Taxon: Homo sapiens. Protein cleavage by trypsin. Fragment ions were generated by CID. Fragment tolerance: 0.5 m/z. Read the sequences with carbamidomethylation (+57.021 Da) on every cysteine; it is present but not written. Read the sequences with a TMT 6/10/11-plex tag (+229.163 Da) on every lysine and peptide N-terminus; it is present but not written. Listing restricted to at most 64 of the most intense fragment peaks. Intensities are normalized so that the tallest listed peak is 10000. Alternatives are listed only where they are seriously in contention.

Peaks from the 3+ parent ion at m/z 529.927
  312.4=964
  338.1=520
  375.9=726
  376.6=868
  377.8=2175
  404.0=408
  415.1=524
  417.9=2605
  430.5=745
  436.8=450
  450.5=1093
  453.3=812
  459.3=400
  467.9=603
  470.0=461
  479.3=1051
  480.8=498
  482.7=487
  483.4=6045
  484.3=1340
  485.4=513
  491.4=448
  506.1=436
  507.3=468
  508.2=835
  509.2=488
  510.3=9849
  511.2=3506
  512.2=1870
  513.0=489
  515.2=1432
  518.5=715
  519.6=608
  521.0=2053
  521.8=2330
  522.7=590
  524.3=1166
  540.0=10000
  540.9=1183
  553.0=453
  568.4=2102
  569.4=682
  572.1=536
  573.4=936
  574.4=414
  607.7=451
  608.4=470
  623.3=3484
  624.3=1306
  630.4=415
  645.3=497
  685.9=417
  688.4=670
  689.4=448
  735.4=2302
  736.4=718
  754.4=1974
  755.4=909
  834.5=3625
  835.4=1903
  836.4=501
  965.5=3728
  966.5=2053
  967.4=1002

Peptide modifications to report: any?
Negative.

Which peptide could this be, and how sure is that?
GEFGDVMLGDYR
Certainty: near certain

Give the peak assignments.
312.4 (y5++); 338.1 (y2); 377.8 (y6++); 417.9 (b6++); 453.3 (y3); 483.4 (b7++); 510.3 (y4); 511.2 (y4 M+1); 524.3 (p-H2O+++); 540.0 (b8++); 568.4 (b9++); 623.3 (y5); 624.3 (y5 M+1); 735.4 (b5); 754.4 (y6); 755.4 (y6 M+1); 834.5 (b6); 835.4 (b6 M+1); 965.5 (b7); 966.5 (b7 M+1)